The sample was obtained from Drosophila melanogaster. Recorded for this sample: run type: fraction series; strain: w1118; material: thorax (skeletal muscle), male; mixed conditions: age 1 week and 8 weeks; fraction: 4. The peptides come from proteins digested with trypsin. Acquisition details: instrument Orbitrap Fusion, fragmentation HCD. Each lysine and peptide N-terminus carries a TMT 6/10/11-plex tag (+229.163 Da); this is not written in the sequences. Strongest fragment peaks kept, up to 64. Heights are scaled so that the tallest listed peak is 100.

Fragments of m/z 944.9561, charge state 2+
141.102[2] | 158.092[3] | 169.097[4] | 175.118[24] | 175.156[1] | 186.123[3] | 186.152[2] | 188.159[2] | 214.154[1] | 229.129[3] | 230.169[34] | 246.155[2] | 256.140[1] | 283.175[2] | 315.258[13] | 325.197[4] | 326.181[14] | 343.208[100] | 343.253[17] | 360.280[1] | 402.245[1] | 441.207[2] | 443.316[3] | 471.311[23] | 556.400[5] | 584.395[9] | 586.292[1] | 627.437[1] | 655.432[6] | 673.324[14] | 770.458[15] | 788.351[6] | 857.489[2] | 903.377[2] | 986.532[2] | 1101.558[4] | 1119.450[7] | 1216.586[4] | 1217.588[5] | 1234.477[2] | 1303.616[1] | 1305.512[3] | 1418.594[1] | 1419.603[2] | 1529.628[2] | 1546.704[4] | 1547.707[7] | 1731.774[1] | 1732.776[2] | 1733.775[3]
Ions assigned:
141.10 internal PA-CO
158.09 y1-NH3
169.10 internal PA
175.12 y1
229.13 y2-NH3
230.17 tag ion
246.16 y2
315.26 a1
325.20 y3-H2O
326.18 y3-NH3
343.21 y3
343.25 b1
441.21 y4-NH3
443.32 a2
471.31 b2
556.40 a3
584.40 b3
586.29 y6
627.44 a4
655.43 b4
673.32 y7
770.46 b5
788.35 y8
857.49 b6
903.38 y9
986.53 b7
1101.56 b8
1119.45 y11
1216.59 b9
1217.59 b9 M+1
1234.48 y12
1303.62 b10
1305.51 y13
1418.59 y14
1419.60 y14 M+1
1529.63 y15-NH3
1546.70 b13
1547.71 b13 M+1
Candidates, best first: {"IQLADSEDDSAGDPAR": 0.99}
Chemical formula: C74[13C]4H126N21[15N]O32; Calculated monoisotopic mass: 1887.9013 Da; Intensity explained: 95%; Protein match: Leishmanolysin-like peptidase (Invadolysin, Q9VH19); Protein positions: 51-66; Residues the ladder does not order: A11-D13